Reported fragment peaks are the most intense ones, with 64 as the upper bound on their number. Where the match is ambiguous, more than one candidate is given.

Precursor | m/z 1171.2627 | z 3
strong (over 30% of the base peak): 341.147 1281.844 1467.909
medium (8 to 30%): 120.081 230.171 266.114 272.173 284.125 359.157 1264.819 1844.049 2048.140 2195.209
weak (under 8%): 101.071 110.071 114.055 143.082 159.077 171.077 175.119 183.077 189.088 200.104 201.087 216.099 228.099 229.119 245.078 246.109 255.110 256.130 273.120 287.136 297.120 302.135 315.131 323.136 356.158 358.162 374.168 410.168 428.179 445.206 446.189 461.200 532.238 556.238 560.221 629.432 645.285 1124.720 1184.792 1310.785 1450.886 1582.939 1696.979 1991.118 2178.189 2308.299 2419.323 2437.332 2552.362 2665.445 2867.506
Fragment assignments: 101.071 is Q immonium, 114.055 is b1, 120.081 is F immonium, 159.077 is int. TG, 171.077 is int. ST-H2O, 175.119 is y1, 183.077 is b2-H2O, 189.088 is int. ST, 200.104 is int. QA, 201.087 is b2, 216.099 is int. SQ, 228.099 is int. STG-H2O, 229.119 is int. DI, 230.171 is intact tag, 245.078 is int. DE, 246.109 is int. STG, 255.110 is int. GSQ-H2O, 272.173 is y2, 273.120 is int. GSQ, 284.125 is b3-H2O, 287.136 is int. SQA, 302.135 is b3, 341.147 is b4-H2O, 358.162 is int. IDE, 359.157 is b4, 374.168 is int. TGSQ, 428.179 is b5-H2O, 446.189 is b5, 556.238 is b6-H2O, 629.432 is y3, 645.285 is b7, 1184.792 is y6, 1264.819 is y7-NH3, 1281.844 is y7, 1450.886 is y9-NH3, 1467.909 is y9, 1582.939 is y10, 1696.979 is y11, 1844.049 is y12, 1991.118 is y13, 2048.140 is y14, 2178.189 is y15-NH3, 2195.209 is y15, 2308.299 is y16, 2419.323 is y17-H2O, 2437.332 is y17, 2552.362 is y18, 2665.445 is y19, 2867.506 is y21
Best hit: (+42.01)-ASTGSQASDIDEIFGFFNDGEPPTK(+229.16)K(+229.16)PR
Posterior probability: 99%
Alternative assignments: none close
Modifications: acetylation on the N-terminus, a TMT 6/10/11-plex tag on K25 and a TMT 6/10/11-plex tag on K26 | Elemental formula: C150[13C]8H241N37[15N]2O51 | Monoisotopic mass: 3510.7673 Da | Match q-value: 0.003 | Source protein: Protein FAM118B (FAM118B, Q9BPY3) | Location: 2-29 | Organism: Homo sapiens | Precursor neutral mass: 3510.766 Da | Residues whose order the peaks leave open: Q6-A7, S8-D9, G20-E21, P23-K25

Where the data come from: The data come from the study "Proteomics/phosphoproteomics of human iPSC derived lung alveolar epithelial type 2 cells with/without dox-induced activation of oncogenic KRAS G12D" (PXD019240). Species sampled: Homo sapiens. The peptides come from proteins digested with trypsin. Instrument = Q Exactive HF-X. Peaks come from MaxQuant's processed lists, in which most multiply charged fragments are given as 1+.